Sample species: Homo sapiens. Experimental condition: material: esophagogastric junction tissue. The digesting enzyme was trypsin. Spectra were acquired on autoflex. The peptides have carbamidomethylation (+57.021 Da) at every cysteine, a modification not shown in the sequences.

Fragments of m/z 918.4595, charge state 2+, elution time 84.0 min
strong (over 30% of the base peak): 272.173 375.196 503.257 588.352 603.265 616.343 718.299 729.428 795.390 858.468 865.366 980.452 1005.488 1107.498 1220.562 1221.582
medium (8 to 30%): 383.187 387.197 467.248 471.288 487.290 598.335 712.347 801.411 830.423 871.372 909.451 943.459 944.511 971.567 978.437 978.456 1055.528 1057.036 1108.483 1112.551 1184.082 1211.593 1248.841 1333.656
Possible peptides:
* FVQQLLELFDSEDPR, probability 99%
Modified residues: none
Chemical formula: C83H126N20O27
Monoisotopic mass: 1834.9101 Da
Precursor mass error: -3.1 ppm
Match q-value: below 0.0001
Source protein: Serine/threonine-protein phosphatase 2A 56 kDa regulatory subunit alpha isoform (PPP2R5A, Q15172)
Position in protein: 188-202
Neutral mass: 1834.904 Da
Ions assigned:
y7	865.37
b5	616.34
b4	503.26
y10	1220.56
y9	1107.50
b7	858.47
b6	729.43
y6	718.30
y2	272.17
a5	588.35
b3	375.20
y5	603.27
y13++	795.39
y3	387.20
precursor-H2O++	909.45
y11	1333.66
b8	971.57
y8	978.46
b5-H2O	598.34